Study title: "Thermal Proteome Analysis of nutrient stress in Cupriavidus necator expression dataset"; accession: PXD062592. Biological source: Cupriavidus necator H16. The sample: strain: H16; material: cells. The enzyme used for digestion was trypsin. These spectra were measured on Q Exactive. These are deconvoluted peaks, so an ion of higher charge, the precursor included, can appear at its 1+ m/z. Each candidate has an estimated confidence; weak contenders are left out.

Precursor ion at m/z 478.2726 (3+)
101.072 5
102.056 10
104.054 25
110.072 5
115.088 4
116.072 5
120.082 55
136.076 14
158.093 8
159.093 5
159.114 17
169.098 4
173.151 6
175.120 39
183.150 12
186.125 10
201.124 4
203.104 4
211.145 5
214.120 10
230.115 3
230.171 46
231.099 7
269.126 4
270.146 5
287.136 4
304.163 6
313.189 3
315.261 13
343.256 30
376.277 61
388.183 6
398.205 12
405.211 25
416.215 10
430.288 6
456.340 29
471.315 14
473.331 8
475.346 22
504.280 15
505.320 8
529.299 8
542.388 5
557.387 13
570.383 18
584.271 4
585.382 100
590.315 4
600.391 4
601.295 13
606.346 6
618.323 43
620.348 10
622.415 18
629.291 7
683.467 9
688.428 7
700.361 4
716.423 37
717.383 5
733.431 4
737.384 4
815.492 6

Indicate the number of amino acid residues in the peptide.
10 residues.

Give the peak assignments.
mz,ion
175.12,y1
304.16,y2
405.21,y3
504.28,y4
618.32,y5
343.26,b1
456.34,b2
585.38,b3
716.42,b4
815.49,b5
158.09,y1-NH3
287.14,y2-NH3
388.18,y3-NH3
601.30,y5-NH3
700.36,y6-NH3
315.26,a1
557.39,a3
688.43,a4
186.13,internal VN-CO
201.12,internal VT
203.10,internal TE-CO
214.12,internal VN
231.10,internal TE
313.19,internal VNV
102.06,imm E
104.05,imm M
230.17,whole tag

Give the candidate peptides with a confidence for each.
* (+229.16)-ILEMVNVTER (almost certain, 99%)

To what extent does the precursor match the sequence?
Calculation gives m/z 478.2726, hence an error of +0.1 ppm.

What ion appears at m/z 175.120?
The peak at m/z 175.120 is the ion y1, which here means the last residue (R), charge 1+.